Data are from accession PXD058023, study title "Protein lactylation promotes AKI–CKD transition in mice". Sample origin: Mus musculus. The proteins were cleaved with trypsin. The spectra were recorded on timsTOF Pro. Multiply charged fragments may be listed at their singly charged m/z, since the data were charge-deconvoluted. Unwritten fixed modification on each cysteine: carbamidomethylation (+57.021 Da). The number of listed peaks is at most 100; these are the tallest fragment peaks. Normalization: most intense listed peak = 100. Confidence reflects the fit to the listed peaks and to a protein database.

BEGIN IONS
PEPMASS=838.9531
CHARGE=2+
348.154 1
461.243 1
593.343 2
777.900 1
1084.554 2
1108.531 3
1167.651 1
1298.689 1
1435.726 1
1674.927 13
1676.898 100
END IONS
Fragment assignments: 1084.554 -> y(9), 1298.689 -> y(10) +K(+86.04), 593.343 -> b(4), 1167.651 -> b(9), 1676.898 -> precursor
Proposed peptide: HIQK(+86.04)YLQAVGMFR
Confidence: 0.40
Lower-ranked matches: n/a